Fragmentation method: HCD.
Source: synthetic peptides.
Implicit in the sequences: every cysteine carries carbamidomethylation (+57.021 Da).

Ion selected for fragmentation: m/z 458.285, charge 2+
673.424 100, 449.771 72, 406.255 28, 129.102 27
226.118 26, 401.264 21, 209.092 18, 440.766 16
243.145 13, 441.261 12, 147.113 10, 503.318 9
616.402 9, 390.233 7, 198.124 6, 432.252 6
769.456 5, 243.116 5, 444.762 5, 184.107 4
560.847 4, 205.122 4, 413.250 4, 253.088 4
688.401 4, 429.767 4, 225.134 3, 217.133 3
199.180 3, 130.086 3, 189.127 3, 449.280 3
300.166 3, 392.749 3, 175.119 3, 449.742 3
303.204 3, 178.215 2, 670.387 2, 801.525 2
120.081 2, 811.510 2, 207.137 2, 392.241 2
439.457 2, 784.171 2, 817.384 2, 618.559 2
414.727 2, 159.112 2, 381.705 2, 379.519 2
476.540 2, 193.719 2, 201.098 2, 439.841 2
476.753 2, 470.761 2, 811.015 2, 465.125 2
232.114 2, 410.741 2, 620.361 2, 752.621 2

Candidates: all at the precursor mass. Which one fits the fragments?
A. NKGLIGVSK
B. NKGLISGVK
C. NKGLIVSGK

Option: B; peptide: NKGLISGVK.

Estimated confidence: very high
What each peak is: y1-H2O at 129.102 | y1-NH3 at 130.086 | y1 at 147.113 | b4-H2O++ at 198.124 | b2-H2O at 225.134 | b2-NH3 at 226.118 | b2 at 243.145 | b3 at 300.166 | y3 at 303.204 | y4 at 390.233 | y8-NH3++ at 392.749 | y8++ at 401.264 | b4 at 413.250 | precursor-H2O++ at 449.280 | precursor-NH3++ at 449.771 | y5 at 503.318 | y6 at 616.402 | b7 at 670.387 | y7 at 673.424 | b8 at 769.456 | y8 at 801.525